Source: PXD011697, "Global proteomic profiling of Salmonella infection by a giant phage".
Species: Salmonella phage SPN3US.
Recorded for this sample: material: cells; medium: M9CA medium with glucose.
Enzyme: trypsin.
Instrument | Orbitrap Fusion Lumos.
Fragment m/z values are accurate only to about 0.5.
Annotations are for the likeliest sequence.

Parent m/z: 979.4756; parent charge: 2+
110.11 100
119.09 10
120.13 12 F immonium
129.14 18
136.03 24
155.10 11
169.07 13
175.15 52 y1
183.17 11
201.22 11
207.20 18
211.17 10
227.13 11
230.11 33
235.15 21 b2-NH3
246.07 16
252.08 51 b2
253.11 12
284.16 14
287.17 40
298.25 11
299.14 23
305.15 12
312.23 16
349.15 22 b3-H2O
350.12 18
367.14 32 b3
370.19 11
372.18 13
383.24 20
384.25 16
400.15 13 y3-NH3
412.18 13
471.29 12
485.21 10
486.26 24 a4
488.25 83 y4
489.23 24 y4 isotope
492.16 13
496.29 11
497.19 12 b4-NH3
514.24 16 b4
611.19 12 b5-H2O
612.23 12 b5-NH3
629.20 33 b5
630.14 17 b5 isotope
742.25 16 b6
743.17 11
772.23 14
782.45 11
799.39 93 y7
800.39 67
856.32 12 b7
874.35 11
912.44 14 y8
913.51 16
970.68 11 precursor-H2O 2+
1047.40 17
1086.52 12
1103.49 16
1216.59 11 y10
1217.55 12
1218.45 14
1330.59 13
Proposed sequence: HNDFDLNW[Trp->Kynurenin]IPVDAIER - probable
Mods: oxidation to kynurenine on W8
Formula: C87H128N24O28
Calculated mass: 1956.9330 Da
Bond coverage: 10 of 15
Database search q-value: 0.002
Order not fixed by the main ion series: H1-N2, P10-D12, A13-E15